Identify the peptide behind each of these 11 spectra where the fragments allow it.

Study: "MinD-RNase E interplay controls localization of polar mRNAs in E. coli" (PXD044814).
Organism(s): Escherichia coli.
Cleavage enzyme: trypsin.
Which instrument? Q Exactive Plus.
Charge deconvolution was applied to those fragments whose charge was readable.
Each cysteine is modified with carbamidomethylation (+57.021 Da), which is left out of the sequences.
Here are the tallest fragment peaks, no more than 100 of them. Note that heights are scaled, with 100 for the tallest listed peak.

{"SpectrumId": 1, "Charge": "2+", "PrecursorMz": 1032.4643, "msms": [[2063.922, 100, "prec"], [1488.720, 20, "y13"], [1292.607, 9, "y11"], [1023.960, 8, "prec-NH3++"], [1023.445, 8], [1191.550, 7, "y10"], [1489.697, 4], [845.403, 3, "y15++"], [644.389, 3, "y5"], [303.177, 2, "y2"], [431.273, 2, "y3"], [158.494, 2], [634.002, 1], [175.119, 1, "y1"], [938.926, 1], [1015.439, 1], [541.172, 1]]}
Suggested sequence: GMGESNPVTGNTCDNVKQR [90%]
Precursor mass error: -1.0 ppm
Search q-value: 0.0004
Residues the ladder does not order: G1-E4, S5-N6, P7-V8, G10-D14, N15-V16

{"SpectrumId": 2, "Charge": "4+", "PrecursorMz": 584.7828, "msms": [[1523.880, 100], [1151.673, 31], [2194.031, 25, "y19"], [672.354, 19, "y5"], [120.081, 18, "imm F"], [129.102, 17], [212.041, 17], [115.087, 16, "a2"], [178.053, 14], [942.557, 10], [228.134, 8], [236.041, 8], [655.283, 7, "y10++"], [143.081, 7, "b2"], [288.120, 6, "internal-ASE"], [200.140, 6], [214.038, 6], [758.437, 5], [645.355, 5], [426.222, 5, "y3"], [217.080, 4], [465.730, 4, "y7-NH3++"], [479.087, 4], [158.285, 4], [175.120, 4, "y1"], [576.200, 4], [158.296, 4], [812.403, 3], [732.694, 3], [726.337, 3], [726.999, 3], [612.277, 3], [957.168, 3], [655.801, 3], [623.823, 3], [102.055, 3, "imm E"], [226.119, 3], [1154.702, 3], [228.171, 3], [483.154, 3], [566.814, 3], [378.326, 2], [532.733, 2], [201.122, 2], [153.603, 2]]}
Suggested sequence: AASEAVKDAALSCDQFFVNHR [90%]
Precursor mass error: +0.2 ppm
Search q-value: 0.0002
Residues the ladder does not order: S3-L11, S12-F16, F17-V18, N19-H20

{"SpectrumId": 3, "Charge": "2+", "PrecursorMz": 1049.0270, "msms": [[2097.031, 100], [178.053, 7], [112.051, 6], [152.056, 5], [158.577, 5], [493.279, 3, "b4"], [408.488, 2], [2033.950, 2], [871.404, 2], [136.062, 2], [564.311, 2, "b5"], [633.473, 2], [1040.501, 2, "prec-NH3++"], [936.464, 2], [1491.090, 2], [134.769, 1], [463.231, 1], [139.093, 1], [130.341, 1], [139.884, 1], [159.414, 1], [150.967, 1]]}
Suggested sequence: ILEHASINDSDESLQQAVK [60%]

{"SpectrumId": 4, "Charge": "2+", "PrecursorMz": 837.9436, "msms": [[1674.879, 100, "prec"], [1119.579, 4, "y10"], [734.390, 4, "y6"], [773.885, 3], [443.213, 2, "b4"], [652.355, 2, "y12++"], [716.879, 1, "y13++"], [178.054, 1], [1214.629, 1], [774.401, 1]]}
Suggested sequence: IEEALGEKAPYNGRK [90%]
Precursor mass error: -0.6 ppm
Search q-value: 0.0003
Residues the ladder does not order: I1-E2, G6-A9, P10-K15

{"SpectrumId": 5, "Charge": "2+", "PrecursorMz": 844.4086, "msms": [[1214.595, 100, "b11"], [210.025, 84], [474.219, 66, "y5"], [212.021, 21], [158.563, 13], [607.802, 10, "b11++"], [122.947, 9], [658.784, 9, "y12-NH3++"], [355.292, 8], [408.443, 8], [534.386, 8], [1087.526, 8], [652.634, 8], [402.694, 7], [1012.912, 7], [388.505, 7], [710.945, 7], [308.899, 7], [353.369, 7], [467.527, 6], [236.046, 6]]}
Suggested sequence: VLAARENAM[Oxidation]NQPGTEA [60%]

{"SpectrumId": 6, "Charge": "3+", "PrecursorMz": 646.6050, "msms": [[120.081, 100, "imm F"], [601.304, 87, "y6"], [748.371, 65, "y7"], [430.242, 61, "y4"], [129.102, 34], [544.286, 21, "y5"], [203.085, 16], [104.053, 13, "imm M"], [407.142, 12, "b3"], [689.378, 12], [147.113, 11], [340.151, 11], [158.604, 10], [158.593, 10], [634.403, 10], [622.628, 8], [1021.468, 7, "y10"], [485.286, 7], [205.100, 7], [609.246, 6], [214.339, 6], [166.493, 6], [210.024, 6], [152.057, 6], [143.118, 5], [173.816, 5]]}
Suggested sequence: M[Oxidation]MQFMTMDGTFGNPASR [45%]; else MM[Oxidation]QFMTMDGTFGNPASR [40%]
Positional isomers that this scan does not fully resolve.

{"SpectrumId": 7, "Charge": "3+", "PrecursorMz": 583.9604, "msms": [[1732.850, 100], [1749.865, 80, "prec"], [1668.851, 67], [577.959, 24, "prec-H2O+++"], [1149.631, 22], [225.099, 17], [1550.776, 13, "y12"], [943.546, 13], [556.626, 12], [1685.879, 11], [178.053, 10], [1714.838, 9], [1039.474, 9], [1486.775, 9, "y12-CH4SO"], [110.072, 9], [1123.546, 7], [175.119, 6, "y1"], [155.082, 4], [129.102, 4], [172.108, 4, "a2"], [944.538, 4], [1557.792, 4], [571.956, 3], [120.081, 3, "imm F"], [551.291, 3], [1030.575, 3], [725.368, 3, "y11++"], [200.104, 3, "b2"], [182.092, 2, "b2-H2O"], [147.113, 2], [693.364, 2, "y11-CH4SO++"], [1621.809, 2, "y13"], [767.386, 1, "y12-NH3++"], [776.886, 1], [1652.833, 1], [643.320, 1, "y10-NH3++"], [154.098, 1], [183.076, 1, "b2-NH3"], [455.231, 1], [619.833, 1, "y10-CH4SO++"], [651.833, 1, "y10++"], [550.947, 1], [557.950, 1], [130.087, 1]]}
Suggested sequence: QATFEEM[Oxidation]IARRPER [90%]
Precursor mass error: -2.0 ppm
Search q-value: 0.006
Residues the ladder does not order: E5-E13

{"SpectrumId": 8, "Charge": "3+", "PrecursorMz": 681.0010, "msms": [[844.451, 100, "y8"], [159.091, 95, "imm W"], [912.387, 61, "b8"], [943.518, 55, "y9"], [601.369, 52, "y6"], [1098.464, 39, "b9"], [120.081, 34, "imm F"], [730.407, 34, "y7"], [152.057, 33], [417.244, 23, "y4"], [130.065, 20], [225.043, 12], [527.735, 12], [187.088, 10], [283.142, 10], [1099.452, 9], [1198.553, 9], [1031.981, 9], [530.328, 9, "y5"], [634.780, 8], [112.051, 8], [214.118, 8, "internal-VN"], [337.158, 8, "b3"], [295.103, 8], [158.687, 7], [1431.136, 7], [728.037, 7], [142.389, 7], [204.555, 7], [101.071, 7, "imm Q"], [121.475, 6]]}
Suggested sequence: AHQQQFDGWVNEALAAQK [90%]
Precursor mass error: -0.1 ppm
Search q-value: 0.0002
Residues the ladder does not order: A1-Q3, Q4-G8, A15-K18

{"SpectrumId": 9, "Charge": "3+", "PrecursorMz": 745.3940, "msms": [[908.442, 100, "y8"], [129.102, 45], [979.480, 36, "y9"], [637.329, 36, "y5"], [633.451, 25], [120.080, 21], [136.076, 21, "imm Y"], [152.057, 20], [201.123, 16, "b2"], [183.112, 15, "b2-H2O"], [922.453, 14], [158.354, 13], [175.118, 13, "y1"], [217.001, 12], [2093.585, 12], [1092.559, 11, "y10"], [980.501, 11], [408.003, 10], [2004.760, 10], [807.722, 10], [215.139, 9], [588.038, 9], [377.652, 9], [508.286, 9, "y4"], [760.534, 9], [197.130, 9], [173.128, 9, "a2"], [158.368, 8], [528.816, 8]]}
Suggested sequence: VTAVDAKGATVELADGVEGYLR [90%]
Precursor mass error: +0.5 ppm
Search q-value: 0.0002
Residues the ladder does not order: V1-T2, A3-E12, D15-V17, G19-L21

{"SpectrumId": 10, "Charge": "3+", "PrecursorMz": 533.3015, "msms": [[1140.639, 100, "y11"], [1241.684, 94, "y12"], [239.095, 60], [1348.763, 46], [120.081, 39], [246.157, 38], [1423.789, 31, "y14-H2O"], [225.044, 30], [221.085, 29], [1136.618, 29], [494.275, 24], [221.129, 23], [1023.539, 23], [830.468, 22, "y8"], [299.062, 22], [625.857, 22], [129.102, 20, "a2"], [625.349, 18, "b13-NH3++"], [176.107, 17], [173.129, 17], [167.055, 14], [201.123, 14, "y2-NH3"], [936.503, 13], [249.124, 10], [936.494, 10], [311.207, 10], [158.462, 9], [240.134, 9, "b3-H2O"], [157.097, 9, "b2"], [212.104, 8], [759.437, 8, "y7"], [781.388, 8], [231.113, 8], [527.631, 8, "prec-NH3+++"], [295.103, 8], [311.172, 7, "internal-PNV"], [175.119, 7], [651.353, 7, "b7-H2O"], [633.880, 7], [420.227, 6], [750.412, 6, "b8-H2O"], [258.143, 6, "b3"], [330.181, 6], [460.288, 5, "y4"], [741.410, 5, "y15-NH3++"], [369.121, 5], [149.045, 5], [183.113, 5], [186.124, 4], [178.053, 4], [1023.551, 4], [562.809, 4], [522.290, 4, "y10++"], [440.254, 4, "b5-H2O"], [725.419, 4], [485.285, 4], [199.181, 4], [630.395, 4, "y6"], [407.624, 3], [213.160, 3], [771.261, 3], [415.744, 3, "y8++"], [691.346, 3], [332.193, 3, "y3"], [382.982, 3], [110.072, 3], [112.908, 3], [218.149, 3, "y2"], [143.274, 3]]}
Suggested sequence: VGTVTPNVAEAVKNAK [99%]
Precursor mass error: -0.5 ppm
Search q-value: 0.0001
Residues the ladder does not order: V1-G2, N7-V8, A11-V12, A15-K16

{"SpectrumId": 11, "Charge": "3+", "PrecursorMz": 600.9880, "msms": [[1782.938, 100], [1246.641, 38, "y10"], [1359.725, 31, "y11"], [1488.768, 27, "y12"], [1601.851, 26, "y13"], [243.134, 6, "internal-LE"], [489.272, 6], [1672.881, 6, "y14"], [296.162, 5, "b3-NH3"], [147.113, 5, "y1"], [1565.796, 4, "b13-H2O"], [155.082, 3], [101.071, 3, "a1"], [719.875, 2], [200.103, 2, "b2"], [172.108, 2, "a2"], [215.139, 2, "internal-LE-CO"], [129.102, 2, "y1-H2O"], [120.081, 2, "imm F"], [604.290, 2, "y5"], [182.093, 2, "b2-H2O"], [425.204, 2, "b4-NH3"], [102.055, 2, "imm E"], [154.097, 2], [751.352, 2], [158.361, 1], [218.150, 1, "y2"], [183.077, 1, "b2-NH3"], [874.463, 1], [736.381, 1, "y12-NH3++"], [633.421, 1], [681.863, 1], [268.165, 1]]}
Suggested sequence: QALELPRELFEEQAK [99%]
Precursor mass error: +0.2 ppm
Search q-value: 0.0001
Residues the ladder does not order: P6-F10, E11-Q13